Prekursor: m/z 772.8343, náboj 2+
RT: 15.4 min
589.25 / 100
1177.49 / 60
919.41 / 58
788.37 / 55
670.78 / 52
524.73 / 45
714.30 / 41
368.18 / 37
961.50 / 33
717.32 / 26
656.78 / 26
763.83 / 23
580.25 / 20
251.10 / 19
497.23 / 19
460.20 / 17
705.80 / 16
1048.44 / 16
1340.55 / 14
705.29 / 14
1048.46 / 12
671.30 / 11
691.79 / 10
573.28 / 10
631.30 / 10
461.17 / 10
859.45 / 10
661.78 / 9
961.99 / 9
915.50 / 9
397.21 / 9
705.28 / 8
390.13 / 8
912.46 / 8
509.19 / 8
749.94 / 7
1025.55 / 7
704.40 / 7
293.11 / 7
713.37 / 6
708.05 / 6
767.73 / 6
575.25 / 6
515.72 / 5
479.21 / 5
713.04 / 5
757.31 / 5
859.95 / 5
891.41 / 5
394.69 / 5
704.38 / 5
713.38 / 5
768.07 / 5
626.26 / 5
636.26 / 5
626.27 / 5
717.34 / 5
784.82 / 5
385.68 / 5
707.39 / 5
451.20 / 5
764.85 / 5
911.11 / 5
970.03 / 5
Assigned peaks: 368.18: y3 +YSV, 497.23: y4 +E, 626.27: y5 +E, 757.31: y6 +M, 573.28: b7, 717.32: b9 +GS, 788.37: b10 +A, 394.69: b10^2, 919.41: b11 +M, 460.20: b11^2, 1048.44: b12 +E, 524.73: b12^2, 1177.49: b13 +E, 589.25: b13^2, 1340.55: b14 +Y, 670.78: b14^2, 714.30: b15^2 +S, 479.21: y4-H2O, 385.68: b10-H2O^2, 451.20: b11-H2O^2, 515.72: b12-H2O^2, 580.25: b13-H2O^2, 661.78: b14-H2O^2, 705.29: b15-H2O^2, 891.41: a11, 763.83: parent-H2O^2, 251.10: internal YS, 293.11: internal EY, 390.13: internal MEE, 461.17: internal AMEE, 509.19: internal EEYS, 705.80: b15-H2O^2 isotope
Proposed peptide: RAGGSGSGSAMEEYSV [confident]
Matched intensity: 73%
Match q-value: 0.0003
Protein: Seminal vesicle secretory protein 5 (Svs5, P30933)
Location: 43-58
Protein's organism: Mus musculus
Neutral mass: 1543.654 Da
Stretches of unproven order: R1-S7, G8-S9

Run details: In terms of species, the sample is from Mus musculus. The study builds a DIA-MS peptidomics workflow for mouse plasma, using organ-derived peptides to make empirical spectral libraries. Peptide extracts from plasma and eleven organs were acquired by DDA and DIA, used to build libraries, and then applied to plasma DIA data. Sample conditions: material: muscle; extract: endogenous peptide extract. The peptides were measured without protease digestion. The spectra were recorded on timsTOF HT.